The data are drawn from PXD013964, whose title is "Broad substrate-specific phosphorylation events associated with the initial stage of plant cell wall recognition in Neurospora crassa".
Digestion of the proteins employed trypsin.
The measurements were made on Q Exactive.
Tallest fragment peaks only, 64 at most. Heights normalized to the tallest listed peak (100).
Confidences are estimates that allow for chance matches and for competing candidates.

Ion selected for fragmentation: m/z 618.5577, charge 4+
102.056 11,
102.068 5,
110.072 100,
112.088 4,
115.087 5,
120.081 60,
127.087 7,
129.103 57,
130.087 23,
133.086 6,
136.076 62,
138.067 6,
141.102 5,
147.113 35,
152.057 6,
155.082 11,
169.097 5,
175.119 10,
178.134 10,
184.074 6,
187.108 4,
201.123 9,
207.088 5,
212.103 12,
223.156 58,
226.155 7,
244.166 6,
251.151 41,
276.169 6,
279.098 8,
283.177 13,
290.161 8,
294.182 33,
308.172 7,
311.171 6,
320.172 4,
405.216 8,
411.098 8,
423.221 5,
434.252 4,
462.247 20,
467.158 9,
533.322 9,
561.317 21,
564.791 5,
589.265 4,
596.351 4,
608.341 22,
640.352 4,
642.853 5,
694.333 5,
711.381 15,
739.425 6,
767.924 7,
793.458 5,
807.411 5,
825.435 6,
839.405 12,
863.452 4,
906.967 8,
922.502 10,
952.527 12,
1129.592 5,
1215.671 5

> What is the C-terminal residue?
Lysine (K)

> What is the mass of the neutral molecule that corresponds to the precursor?
2470.202 Da, the result of (m/z minus 1.00728) times 4.

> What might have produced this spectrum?
HIGPGVYDIHS[+79.9663]PRVPTLEEFK
Probability: 99%

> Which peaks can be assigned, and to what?
147.113 -> y_1, 294.182 -> y_2, 423.221 -> y_3, 863.452 -> y_7, 1215.671 -> y_10, 608.341 -> y_10^2+, 251.151 -> b_2, 308.172 -> b_3, 462.247 -> b_5, 561.317 -> b_6, 839.405 -> b_8, 129.103 -> y_1-H2O, 130.087 -> y_1-NH3, 276.169 -> y_2-H2O, 405.216 -> y_3-H2O, 642.853 -> y_11-H3PO4^2+, 711.381 -> y_12-H3PO4^2+, 767.924 -> y_13-H3PO4^2+, 825.435 -> y_14-H3PO4^2+, 906.967 -> y_15-H3PO4^2+, 290.161 -> b_3-H2O, 223.156 -> a_2, 434.252 -> a_5, 533.322 -> a_6, 127.087 -> int(GP-CO), 155.082 -> int(GP), 212.103 -> int(GPG), 279.098 -> int(YD), 311.171 -> int(GPGV), 102.056 -> imm(E), 110.072 -> imm(H), 112.088 -> imm(R-NH3), 120.081 -> imm(F), 136.076 -> imm(Y)

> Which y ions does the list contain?
y1, y2, y3, y7 and y10.

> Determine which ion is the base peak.
m/z 110.072 is imm(H): the immonium ion of histidine.

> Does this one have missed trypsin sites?
Total missed: 1 (after R13).

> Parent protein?
5-methyltetrahydropteroyltriglutamate--homocysteine S-methyltransferase (met-8, Q1K5P6), residues 696 to 716.